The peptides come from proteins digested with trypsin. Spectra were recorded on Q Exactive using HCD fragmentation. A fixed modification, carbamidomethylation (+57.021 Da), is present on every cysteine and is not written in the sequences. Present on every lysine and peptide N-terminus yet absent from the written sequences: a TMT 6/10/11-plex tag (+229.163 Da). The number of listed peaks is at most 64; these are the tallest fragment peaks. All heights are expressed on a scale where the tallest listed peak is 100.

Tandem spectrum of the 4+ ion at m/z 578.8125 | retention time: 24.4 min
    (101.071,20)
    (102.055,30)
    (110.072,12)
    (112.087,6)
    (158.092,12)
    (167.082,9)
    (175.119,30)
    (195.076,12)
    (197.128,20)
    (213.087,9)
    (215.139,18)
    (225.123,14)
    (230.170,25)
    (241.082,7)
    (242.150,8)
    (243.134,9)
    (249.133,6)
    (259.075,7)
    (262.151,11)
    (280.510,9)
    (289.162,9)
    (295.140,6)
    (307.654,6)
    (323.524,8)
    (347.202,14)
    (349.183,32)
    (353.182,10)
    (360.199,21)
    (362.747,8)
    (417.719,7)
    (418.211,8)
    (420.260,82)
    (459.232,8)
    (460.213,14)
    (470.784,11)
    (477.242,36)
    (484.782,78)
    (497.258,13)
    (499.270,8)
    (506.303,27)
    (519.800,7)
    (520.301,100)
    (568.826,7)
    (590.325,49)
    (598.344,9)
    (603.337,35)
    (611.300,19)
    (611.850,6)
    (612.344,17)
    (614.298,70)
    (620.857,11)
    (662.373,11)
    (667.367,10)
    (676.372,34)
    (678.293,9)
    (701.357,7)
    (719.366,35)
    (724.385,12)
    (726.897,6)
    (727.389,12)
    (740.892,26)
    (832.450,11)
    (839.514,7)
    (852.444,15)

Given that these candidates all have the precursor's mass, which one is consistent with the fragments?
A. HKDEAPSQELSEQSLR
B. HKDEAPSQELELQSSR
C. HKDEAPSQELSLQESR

HKDEAPSQELELQSSR, labeled B. b and y ions that find a matching peak: 15 for A, 19 for B and 16 for C.

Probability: 0.99
Ion assignments: 101.071: imm(Q), 102.055: imm(E), 110.072: imm(H), 112.087: imm(R-NH3), 158.092: y1-NH3, 175.119: y1, 215.139: int EL-CO, 225.123: int EL-H2O, 230.170: cleaved tag, 242.150: int LQ, 243.134: int EL, 262.151: y2, 280.510: b3^3, 323.524: b4^3, 347.202: b5^3, 349.183: y3, 362.747: b2^2, 420.260: b3^2, 459.232: y4-H2O, 460.213: y4-NH3, 477.242: y4, 484.782: b4^2, 520.301: b5^2, 568.826: b6^2, 590.325: y5, 603.337: b7-H2O^2, 612.344: b7^2, 667.367: b8-H2O^2, 676.372: b8^2, 701.357: y6-H2O, 719.366: y6, 740.892: b9^2, 832.450: y7, 839.514: b3